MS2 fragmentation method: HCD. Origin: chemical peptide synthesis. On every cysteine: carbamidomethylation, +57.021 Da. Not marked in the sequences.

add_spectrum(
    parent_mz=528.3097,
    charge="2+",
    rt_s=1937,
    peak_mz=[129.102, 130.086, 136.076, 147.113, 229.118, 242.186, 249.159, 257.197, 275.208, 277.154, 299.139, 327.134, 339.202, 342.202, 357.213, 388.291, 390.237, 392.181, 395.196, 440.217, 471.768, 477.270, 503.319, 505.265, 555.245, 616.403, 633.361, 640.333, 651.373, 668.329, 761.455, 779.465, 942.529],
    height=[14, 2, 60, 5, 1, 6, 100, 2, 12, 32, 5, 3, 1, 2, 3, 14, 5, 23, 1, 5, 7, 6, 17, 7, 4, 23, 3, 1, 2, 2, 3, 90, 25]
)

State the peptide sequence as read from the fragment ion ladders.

Neutral precursor mass: 1054.605 Da, from m/z 528.3097 at charge 2+.

Beginning at water plus a proton (19.018), read the y ions from the C-terminus:
y1 147.113: +128.095 = K
y2 275.208: +128.095 = K
y3 388.291: +113.083 = L/I
y4 503.319: +115.028 = D
y5 616.403: +113.084 = L/I
y6 779.465: +163.062 = Y
y7 942.529: +163.064 = Y
Spacing between the final y ion and MH+: 113.08 = L/I

b-ion ladder, read starting at the N-terminus, from a single proton (1.007):
b2 277.154: +276.147 = a gap (could be L/I + Y, in either order)
b3 440.217: +163.063 = Y
b5 668.329: +228.112 = a gap (could be D + L/I, or E + V, or M + P, in either order)
Interval from the last b ion to the full peptide (MH+ less H2O): 369.27 = residues left unassigned

The peptide assignment is LYYIDLKK, for which the calculated mass is 1054.606 Da. Telling L from I takes more than these masses.

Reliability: confident
Interpreted peaks: 129.102: y1-H2O | 130.086: y1-NH3 | 136.076: imm(Y) | 147.113: y1 | 229.118: int. ID | 242.186: int. LK | 249.159: a2 | 257.197: y2-H2O | 275.208: y2 | 277.154: b2 | 299.139: int. YY-CO | 327.134: int. YY | 342.202: int. IDL | 357.213: int. DLK | 388.291: y3 | 390.237: y6²⁺ | 392.181: int. YID | 440.217: b3 | 471.768: y7²⁺ | 503.319: y4 | 505.265: int. YIDL | 555.245: int. YYID | 616.403: y5 | 640.333: a5 | 668.329: b5 | 761.455: y6-H2O | 779.465: y6 | 942.529: y7